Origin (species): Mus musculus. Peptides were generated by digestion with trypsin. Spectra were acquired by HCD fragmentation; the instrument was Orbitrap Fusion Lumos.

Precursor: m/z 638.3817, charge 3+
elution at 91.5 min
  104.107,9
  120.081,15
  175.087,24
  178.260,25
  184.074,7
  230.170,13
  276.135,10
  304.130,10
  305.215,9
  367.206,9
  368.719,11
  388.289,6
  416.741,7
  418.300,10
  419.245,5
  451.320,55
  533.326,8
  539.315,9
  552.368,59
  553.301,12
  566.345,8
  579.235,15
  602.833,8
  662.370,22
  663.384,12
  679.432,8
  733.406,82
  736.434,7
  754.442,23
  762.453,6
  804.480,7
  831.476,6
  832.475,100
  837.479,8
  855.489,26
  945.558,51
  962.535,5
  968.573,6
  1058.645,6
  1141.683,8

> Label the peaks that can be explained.
451.320	y(1) +K[+304.2071]
552.368	y(2) +T
754.442	y(3) +W[+15.9949]
855.489	y(4) +T
968.573	y(5) +I
418.300	b(1) +[+304.2071]-I
533.326	b(2) +D
662.370	b(3) +E
733.406	b(4) +A
832.475	b(5) +V
945.558	b(6) +L
1058.645	b(7) +I
736.434	y(3)-H2O
368.719	y(3)-H2O²⁺
837.479	y(4)-H2O
419.245	y(4)-H2O²⁺
1141.683	b(8)-H2O
804.480	a(5)
276.135	internal TW[+15.9949]-CO
304.130	internal TW[+15.9949]
305.215	whole tag

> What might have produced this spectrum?
  [+304.2071]-IDEAVLITW[+15.9949]TK[+304.2071] (90%)